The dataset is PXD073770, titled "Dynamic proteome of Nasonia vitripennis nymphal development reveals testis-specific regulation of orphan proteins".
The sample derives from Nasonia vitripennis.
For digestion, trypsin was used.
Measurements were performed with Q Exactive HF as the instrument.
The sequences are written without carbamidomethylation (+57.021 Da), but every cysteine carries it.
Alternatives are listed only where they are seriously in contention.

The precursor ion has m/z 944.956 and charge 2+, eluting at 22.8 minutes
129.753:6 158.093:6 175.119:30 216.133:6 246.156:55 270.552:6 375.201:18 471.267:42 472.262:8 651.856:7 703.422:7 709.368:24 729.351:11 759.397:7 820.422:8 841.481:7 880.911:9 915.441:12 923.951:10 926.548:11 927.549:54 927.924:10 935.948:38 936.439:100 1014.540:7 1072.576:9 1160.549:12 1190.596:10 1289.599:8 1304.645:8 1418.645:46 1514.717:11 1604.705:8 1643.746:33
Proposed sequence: KRADEESENAAALEEAR
Confidence: almost certain
Modified residues: none; Bond coverage: 9 of 16; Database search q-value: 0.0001
Fragment assignments:
- y1-NH3, 158.093
- y1, 175.119
- y2, 246.156
- y3, 375.201
- b4, 471.267
- b6, 729.351
- y7, 759.397
- y16^2, 880.911
- precursor-H2O^2, 935.948
- precursor-NH3^2, 936.439
- y11, 1160.549
- y12, 1289.599
- y13, 1418.645
- b14, 1514.717
- y15, 1604.705
- b15, 1643.746